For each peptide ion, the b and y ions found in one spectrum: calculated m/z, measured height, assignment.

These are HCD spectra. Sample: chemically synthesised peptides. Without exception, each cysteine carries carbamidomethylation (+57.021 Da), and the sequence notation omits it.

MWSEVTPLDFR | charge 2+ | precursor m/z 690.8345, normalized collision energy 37
175.119: 112 y1;
318.127: 209 b2;
322.187: 1000 y2;
324.179: 25 y5 2+;
405.159: 58 b3;
437.214: 45 y3;
534.202: 21 b4;
550.298: 7 y4;
647.351: 292 y5;
748.399: 255 y6;
831.371: 5 b7;
847.467: 226 y7;
976.510: 136 y8;
1063.542: 629 y9;
1249.621: 37 y10

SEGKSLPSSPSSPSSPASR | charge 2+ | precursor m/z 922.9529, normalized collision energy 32
175.119: 19 y1;
217.082: 27 b2;
274.103: 23 b3;
402.198: 57 b4;
430.241: 48 y4;
489.230: 112 b5;
517.273: 18 y5;
602.314: 149 b6;
701.358: 90 y7;
786.399: 29 b8;
786.405: 29 y16 2+;
788.390: 20 y8;
814.916: 30 y17 2+;
873.431: 27 b9;
875.422: 21 y9;
879.437: 16 y18 2+;
972.474: 245 y10;
1059.506: 69 y11;
1146.539: 65 y12;
1243.591: 1000 y13;
1356.675: 74 y14;
1443.707: 145 y15

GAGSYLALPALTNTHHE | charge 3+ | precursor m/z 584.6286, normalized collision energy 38
129.066: 624 b2;
148.060: 138 y1;
186.087: 271 b3;
262.117: 52 y4 2+;
273.119: 133 b4;
285.119: 709 y2;
369.662: 56 y6 2+;
422.178: 387 y3;
426.204: 134 y7 2+;
436.183: 73 b5;
461.723: 64 y8 2+;
510.249: 1000 y9 2+;
523.226: 205 y4;
549.267: 64 b6;
566.791: 75 y10 2+;
637.269: 245 y5;
738.317: 542 y6;
851.401: 373 y7;
922.438: 314 y8;
1019.490: 957 y9;
1132.575: 77 y10;
1203.612: 59 y11

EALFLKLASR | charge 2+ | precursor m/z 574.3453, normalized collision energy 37
175.119: 129 y1;
201.087: 636 b2;
262.151: 67 y2;
287.687: 72 y5 2+;
314.171: 340 b3;
333.188: 223 y3;
344.229: 75 y6 2+;
417.763: 229 y7 2+;
446.272: 570 y4;
461.239: 73 b4;
474.305: 178 y8 2+;
509.824: 95 y9 2+;
574.367: 1000 y5;
687.451: 828 y6;
815.503: 13 b7;
834.520: 696 y7;
947.604: 182 y8;
1018.641: 23 y9

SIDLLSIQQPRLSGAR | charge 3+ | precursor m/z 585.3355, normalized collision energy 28
175.119: 82 y1;
201.123: 266 b2;
316.150: 327 b3;
378.727: 58 y7 2+;
390.210: 44 y4;
429.234: 170 b4;
442.757: 39 y8 2+;
506.786: 149 y9 2+;
542.318: 48 b5;
563.328: 191 y10 2+;
606.844: 999 y11 2+;
663.386: 725 y12 2+;
719.928: 252 y13 2+;
777.442: 1000 y14 2+

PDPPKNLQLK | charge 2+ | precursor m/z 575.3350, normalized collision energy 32
147.113: 58 y1;
213.087: 125 b2;
260.197: 34 y2;
310.140: 9 b3;
372.242: 8 y6 2+;
388.255: 6 y3;
407.193: 2 b4;
420.769: 111 y7 2+;
445.740: 3 b8 2+;
469.295: 1000 y8 2+;
501.340: 7 y4;
526.809: 21 y9 2+;
535.287: 2 b5;
615.382: 24 y5;
743.477: 22 y6;
762.414: 2 b7;
840.530: 121 y7;
890.473: 8 b8;
937.583: 143 y8;
1003.557: 6 b9;
1052.610: 10 y9

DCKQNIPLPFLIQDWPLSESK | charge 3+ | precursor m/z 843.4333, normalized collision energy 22
147.113: 31 y1;
234.145: 193 y2;
276.065: 41 b2;
330.682: 14 y6 2+;
363.187: 104 y3;
380.176: 33 b6 2+;
404.160: 18 b3;
423.721: 15 y7 2+;
428.703: 133 b7 2+;
450.219: 201 y4;
485.245: 120 b8 2+;
532.218: 23 b4;
533.771: 93 b9 2+;
545.264: 184 y9 2+;
563.304: 41 y5;
601.806: 184 y10 2+;
607.305: 279 b10 2+;
646.261: 51 b5;
658.348: 83 y11 2+;
660.356: 651 y6;
663.847: 564 b11 2+;
720.389: 320 b12 2+;
759.345: 877 b6;
780.409: 1000 y13 2+;
784.419: 159 b13 2+;
836.951: 16 y14 2+;
841.932: 167 b14 2+;
846.436: 417 y7;
856.398: 40 b7;
885.477: 533 y15 2+;
934.972: 218 b15 2+;
942.019: 37 y16 2+;
961.463: 519 y8;
969.482: 614 b8;
983.498: 25 b16 2+;
1040.040: 52 b17 2+;
1066.535: 11 b9;
1083.556: 39 b18 2+;
1089.521: 570 y9;
1127.118: 16 y19 2+;
1148.078: 38 b19 2+;
1191.594: 22 b20 2+;
1202.605: 310 y10;
1213.603: 95 b10;
1315.689: 85 y11;
1326.688: 104 b11;
1439.771: 64 b12;
1462.758: 23 y12;
1559.810: 107 y13;
1672.895: 8 y14

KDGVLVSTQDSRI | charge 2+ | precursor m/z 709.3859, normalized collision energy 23
244.129: 268 b2;
375.235: 1000 y3;
400.219: 201 b4;
490.262: 71 y4;
513.303: 192 b5;
612.372: 462 b6;
643.839: 202 b12 2+;
699.404: 115 b7;
719.368: 159 y6;
806.400: 680 y7;
905.469: 451 y8;
1018.553: 431 y9;
1043.537: 694 b10;
1174.643: 191 y11;
1289.670: 206 y12

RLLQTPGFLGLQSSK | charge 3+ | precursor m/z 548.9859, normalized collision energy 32
147.113: 32 y1;
192.142: 3 b3 2+;
234.145: 43 y2;
256.171: 42 b4 2+;
270.192: 43 b2;
281.663: 6 y5 2+;
306.695: 29 b5 2+;
321.177: 146 y3;
366.716: 40 y7 2+;
383.277: 163 b3;
383.732: 36 b7 2+;
440.250: 5 y8 2+;
449.235: 114 y4;
457.266: 27 b8 2+;
511.335: 378 b4;
513.808: 12 b9 2+;
517.287: 274 y10 2+;
562.320: 110 y5;
567.811: 15 y11 2+;
612.383: 543 b5;
619.341: 1000 y6;
732.425: 375 y7;
766.457: 440 b7;
879.493: 113 y8;
913.525: 352 b8;
936.515: 230 y9;
1026.609: 7 b9;
1033.568: 215 y10;
1083.631: 30 b10;
1134.615: 6 y11;
1196.715: 4 b11

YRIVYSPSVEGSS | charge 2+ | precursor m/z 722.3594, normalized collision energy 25
106.050: 83 y1;
193.082: 345 y2;
250.103: 166 y3;
320.172: 86 b2;
379.146: 350 y4;
433.256: 64 b3;
440.240: 47 b7 2+;
478.214: 76 y5;
483.756: 125 b8 2+;
532.324: 338 b4;
533.290: 95 b9 2+;
565.246: 18 y6;
597.811: 310 b10 2+;
626.322: 342 b11 2+;
662.299: 481 y7;
669.838: 242 b12 2+;
695.388: 683 b5;
749.331: 249 y8;
782.420: 801 b6;
912.395: 64 y9;
966.504: 435 b8;
1011.463: 12 y10;
1065.573: 1000 b9;
1194.615: 690 b10;
1251.637: 301 b11;
1338.669: 20 b12

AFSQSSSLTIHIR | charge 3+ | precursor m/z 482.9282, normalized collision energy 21
175.119: 10 y1;
213.135: 9 y3 2+;
219.113: 203 b2;
288.203: 15 y2;
306.145: 34 b3;
320.200: 9 y5 2+;
420.259: 13 y7 2+;
425.262: 38 y3;
434.203: 9 b4;
463.775: 64 y8 2+;
507.291: 180 y9 2+;
538.346: 23 y4;
571.320: 83 y10 2+;
614.836: 1000 y11 2+;
639.394: 38 y5;
688.370: 52 y12 2+;
839.510: 21 y7;
926.542: 11 y8;
1013.574: 45 y9

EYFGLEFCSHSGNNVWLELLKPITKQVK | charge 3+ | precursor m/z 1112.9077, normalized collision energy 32
147.113: 95 y1;
246.181: 134 y2;
293.113: 371 b2;
374.240: 129 y3;
407.263: 36 y7 2+;
440.182: 78 b3;
471.311: 58 y8 2+;
497.203: 122 b4;
502.335: 82 y4;
584.395: 28 y10 2+;
603.382: 164 y5;
610.287: 100 b5;
648.916: 39 y11 2+;
716.466: 33 y6;
739.330: 70 b6;
798.498: 61 y13 2+;
813.519: 1000 y7;
821.833: 63 b14 2+;
871.367: 88 b15 2+;
886.398: 42 b7;
941.614: 355 y8;
964.407: 62 b16 2+;
1020.949: 27 b17 2+;
1034.102: 46 y18 2+;
1054.698: 223 y9;
1085.470: 62 b18 2+;
1102.631: 42 y19 2+;
1133.461: 45 b9;
1146.147: 63 y20 2+;
1167.782: 122 y10;
1226.162: 66 y21 2+;
1296.825: 144 y11;
1299.697: 39 y22 2+;
1409.909: 108 y12;
1595.988: 46 y13;
1741.728: 30 b15

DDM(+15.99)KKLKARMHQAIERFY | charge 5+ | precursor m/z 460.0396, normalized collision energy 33
182.081: 1000 y1;
231.061: 111 b2;
329.150: 220 y2;
364.192: 53 y5 2+;
457.573: 522 b11 3+;
485.251: 254 y3;
500.259: 341 b12 3+;
517.273: 42 y12 3+;
523.938: 220 b13 3+;
614.293: 839 y4;
685.855: 129 b11 2+;
727.377: 259 y5;
798.414: 98 y6

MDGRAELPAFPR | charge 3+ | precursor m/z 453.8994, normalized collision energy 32
136.589: 2 y2 2+;
175.119: 112 y1;
210.124: 5 y3 2+;
247.075: 30 b2;
272.172: 162 y2;
294.169: 419 y5 2+;
330.642: 43 b6 2+;
419.240: 291 y3;
435.711: 11 b8 2+;
460.197: 25 b4;
490.277: 590 y4;
528.801: 5 y9 2+;
531.234: 33 b5;
557.312: 412 y10 2+;
587.330: 1000 y5;
614.825: 751 y11 2+;
660.277: 695 b6;
700.414: 52 y6;
773.361: 274 b7;
829.457: 15 y7;
900.494: 28 y8;
941.451: 25 b9